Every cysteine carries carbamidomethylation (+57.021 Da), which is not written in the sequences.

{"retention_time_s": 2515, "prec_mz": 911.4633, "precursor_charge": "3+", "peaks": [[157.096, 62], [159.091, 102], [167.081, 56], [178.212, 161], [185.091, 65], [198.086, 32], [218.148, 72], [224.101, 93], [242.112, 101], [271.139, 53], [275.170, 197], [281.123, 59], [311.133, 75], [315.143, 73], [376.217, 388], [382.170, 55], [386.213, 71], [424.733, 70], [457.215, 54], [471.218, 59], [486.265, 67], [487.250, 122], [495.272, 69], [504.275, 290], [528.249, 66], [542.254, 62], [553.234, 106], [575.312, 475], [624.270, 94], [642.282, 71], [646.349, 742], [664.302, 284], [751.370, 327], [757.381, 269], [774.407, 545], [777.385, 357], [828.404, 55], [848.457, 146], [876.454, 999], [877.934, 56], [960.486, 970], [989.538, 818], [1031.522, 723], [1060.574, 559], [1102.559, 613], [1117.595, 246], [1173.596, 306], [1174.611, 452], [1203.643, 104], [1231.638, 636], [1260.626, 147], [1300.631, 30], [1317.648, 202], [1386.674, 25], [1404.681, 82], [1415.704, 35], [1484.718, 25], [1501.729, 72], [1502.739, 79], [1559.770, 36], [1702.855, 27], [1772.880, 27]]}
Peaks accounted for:
218.148: y2 +AK
275.170: y3 +G
376.217: y4 +T
504.275: y5 +Q
575.312: y6 +A
646.349: y7 +A
774.407: y8 +Q
960.486: y9 +W
1031.522: y10 +A
1102.559: y11 +A
1173.596: y12 +A
1260.626: y13 +S
1317.648: y14 +G
1404.681: y15 +S
1501.729: y16 +P
751.370: y16++
386.213: b3 +TQR
664.302: b5 +YD
777.385: b6 +L
876.454: b7 +V
989.538: b8 +I
495.272: b8++
1060.574: b9 +A
1117.595: b10 +G
1174.611: b11 +G
1231.638: b12 +G
1559.770: b16
1772.880: b19 +AAA
486.265: y5-H2O
487.250: y5-NH3
757.381: y8-NH3
1300.631: y14-NH3
1386.674: y15-H2O
1484.718: y16-NH3
877.934: b19-H2O++
848.457: a7
1203.643: a12
157.096: internal PS-CO
167.081: internal PS-H2O
185.091: internal PS
224.101: internal GPS-H2O
242.112: internal GPS
271.139: internal QAA
315.143: internal WQ
457.215: internal AAWQ
471.218: internal PSGSAA
159.091: Imm-W
1502.739: y16 iso1
Potential peptides:
- TQRYDLVIAGGGPSGSAAAWQAAQTGAK (prob. 99%)
PTMs: none
Molecular formula: C118H186N36O39
Calculated mass: 2731.3678 Da
Mass error: +0.1 ppm
Bonds covered: 23 of 27
Protein: Geranylgeranyl reductase (MSMEI_0998, I7G7T9)
Position in protein: 2-29
Species: Mycolicibacterium smegmatis
Measured neutral mass: 2731.368 Da

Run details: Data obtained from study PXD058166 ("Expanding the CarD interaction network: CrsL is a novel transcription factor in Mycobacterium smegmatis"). Sample source (organism): Mycolicibacterium smegmatis. Conditions of this sample: material: cells; genotype: ApeB-FLAG; treatment: anhydrotetracycline induction; dose: 10 ng/mL anhydrotetracycline; time: stationary phase (24 h); medium: Middlebrook 7H9 with 0.2% glycerol and 0.05% Tween 80; extract: anti-FLAG immunoprecipitation eluate. Enzyme: trypsin. Recorded with HCD fragmentation (instrument: Orbitrap Fusion Lumos).